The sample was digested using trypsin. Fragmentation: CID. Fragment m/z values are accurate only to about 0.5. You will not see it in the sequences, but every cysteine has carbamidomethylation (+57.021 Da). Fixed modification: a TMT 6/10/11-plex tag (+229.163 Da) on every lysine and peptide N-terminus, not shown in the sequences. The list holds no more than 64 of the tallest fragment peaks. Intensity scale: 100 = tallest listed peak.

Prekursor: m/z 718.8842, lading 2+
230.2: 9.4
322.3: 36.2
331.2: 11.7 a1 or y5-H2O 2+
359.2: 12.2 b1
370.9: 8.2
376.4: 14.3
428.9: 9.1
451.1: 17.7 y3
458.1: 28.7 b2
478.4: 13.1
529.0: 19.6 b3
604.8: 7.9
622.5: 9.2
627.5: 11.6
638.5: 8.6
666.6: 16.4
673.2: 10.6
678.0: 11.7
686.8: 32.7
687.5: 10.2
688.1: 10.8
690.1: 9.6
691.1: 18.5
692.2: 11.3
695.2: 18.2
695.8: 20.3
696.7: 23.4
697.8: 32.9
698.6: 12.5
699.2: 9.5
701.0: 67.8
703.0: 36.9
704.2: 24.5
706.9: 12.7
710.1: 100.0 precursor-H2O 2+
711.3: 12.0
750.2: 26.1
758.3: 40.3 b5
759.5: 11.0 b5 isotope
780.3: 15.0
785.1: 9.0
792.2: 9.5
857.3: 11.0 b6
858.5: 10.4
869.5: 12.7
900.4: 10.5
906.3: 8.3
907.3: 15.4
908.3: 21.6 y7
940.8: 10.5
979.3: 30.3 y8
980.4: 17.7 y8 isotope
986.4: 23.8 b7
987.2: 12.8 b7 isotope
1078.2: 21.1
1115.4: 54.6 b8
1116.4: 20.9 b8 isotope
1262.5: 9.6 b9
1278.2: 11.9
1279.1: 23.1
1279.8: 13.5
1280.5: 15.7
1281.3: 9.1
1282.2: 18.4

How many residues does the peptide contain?
10 amino acid residues.

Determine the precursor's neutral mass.
Neutral mass: 1435.754 Da; formula: (m/z − 1.00728) × 2.

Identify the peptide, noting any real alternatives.
EVATQVEEFR (0.99)

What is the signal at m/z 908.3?
m/z 908.3 is y7: the last 7 residues (TQVEEFR), charge 1+.

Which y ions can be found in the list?
y3, y7 and y8.

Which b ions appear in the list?
b1, b2, b3, b5, b6, b7, b8 and b9.